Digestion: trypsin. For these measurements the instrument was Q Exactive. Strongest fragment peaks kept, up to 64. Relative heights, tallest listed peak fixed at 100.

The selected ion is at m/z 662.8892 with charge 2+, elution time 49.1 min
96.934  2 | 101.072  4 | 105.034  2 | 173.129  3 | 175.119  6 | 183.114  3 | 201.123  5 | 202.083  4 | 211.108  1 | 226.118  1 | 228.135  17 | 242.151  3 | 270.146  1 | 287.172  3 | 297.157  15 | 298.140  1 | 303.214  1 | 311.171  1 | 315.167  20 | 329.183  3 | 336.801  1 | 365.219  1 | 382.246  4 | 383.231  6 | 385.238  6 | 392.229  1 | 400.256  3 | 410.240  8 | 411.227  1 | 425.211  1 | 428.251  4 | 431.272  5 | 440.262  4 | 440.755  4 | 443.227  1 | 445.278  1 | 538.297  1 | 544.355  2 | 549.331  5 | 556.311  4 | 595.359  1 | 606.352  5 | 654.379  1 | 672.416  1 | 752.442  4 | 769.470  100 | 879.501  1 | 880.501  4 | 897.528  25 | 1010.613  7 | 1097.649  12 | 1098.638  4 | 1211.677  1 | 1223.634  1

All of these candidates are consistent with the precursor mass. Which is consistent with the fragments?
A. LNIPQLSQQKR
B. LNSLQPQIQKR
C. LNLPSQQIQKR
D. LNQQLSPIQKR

Answer: B

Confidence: 99%
Peaks accounted for: 101.07 [immonium Q] | 173.13 [internal-SL-CO] | 175.12 [y1+] | 183.11 [internal-SL-H2O] | 201.12 [internal-SL] | 202.08 [internal-NS] | 211.11 [b2-NH3+] | 226.12 [internal-QP] | 228.14 [b2+] | 242.15 [internal-LQ] | 287.17 [a3+] | 297.16 [b3-H2O+] | 298.14 [b3-NH3+] | 303.21 [y2+] | 311.17 [internal-SLQ-H2O] | 315.17 [b3+] | 329.18 [internal-SLQ] | 385.24 [y6++] | 400.26 [a4+] | 410.24 [b4-H2O+] | 411.23 [b4-NH3+] | 428.25 [b4+] | 431.27 [y3+] | 440.76 [y7-NH3++] | 443.23 [internal-NSLQ] | 538.30 [b5-H2O+] | 544.36 [y4+] | 549.33 [y9++] | 556.31 [b5+] | 595.36 [internal-PQIQK] | 606.35 [y10++] | 654.38 [parent-NH3++] | 672.42 [y5+] | 752.44 [y6-NH3+] | 769.47 [y6+] | 880.50 [y7-NH3+] | 897.53 [y7+] | 1010.61 [y8+] | 1097.65 [y9+] | 1211.68 [y10+]